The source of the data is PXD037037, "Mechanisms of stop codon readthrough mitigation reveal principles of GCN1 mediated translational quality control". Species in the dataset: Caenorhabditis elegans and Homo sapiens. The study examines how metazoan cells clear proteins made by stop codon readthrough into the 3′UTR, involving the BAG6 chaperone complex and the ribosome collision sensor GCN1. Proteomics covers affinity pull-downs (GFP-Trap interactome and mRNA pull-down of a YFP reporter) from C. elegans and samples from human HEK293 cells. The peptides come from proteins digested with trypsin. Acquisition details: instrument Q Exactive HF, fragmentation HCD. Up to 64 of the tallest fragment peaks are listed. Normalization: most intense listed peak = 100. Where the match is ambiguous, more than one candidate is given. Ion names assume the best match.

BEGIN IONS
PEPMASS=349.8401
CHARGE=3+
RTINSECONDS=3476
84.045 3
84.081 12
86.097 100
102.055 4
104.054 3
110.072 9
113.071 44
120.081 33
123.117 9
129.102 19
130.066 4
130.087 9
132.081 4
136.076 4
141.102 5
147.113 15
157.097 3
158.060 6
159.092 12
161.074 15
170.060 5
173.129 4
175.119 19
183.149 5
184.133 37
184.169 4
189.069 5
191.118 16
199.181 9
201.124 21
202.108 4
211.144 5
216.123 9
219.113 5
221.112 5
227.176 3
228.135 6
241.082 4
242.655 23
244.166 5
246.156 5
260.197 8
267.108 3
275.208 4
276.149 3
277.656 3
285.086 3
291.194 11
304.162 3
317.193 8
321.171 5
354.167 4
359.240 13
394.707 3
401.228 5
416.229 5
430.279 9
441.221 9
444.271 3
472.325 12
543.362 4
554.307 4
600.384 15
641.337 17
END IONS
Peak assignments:
86.097	Imm-L/I
120.081	Imm-F
175.119	y1
641.337	y5
161.074	a2
441.221	y3
110.072	Imm-H
221.112	y3++
321.171	y5++
189.069	b2
554.307	y4
102.055	Imm-E
304.162	y2
394.707	y6++
104.054	Imm-M
84.045	Imm-E-H2O
277.656	y4++
Sequence: GMAFSLHER, probability 0.99
Calculated mass: 1046.4967 Da
Protein: Malic enzyme (men-1, Q9U296)
Taxon: Caenorhabditis elegans